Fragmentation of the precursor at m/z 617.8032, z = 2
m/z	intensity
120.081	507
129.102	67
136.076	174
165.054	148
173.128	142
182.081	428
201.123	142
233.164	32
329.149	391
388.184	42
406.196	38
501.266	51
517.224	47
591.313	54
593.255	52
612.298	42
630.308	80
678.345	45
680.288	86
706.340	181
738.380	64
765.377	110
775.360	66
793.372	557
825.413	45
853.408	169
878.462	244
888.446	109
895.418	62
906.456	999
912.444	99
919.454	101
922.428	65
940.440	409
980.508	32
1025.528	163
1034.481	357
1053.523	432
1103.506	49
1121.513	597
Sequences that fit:
1. ISDGKEYLFY, high
Mods: none; Monoisotopic mass: 1233.5918 Da; Mass error: +0.1 ppm; Intensity explained: 78%; Bond coverage: 8 of 9; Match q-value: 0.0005; Neutral mass: 1233.592 Da
Ions assigned: 182.081 -> y1 | 329.149 -> y2 | 919.454 -> y7 | 1034.481 -> y8 | 1121.513 -> y9 | 201.123 -> b2 | 501.266 -> b5 | 630.308 -> b6 | 793.372 -> b7 | 906.456 -> b8 | 1053.523 -> b9 | 1103.506 -> y9-H2O | 612.298 -> b6-H2O | 775.360 -> b7-H2O | 388.184 -> b7-H2O^2+ | 888.446 -> b8-H2O | 173.128 -> a2 | 765.377 -> a7 | 878.462 -> a8 | 1025.528 -> a9 | 406.196 -> int EYL | 120.081 -> immonium F | 136.076 -> immonium Y

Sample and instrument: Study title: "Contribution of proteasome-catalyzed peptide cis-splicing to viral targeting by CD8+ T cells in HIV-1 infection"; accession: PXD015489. Taxon: Homo sapiens. Sample details: strain: C8166; material: T cell line cells; treatment: uninfected; extract: HLA class I-bound peptides (W6/32 immunoprecipitation). The spectra come from peptides that were not subjected to protease digestion. Acquisition was done on Orbitrap Fusion Lumos.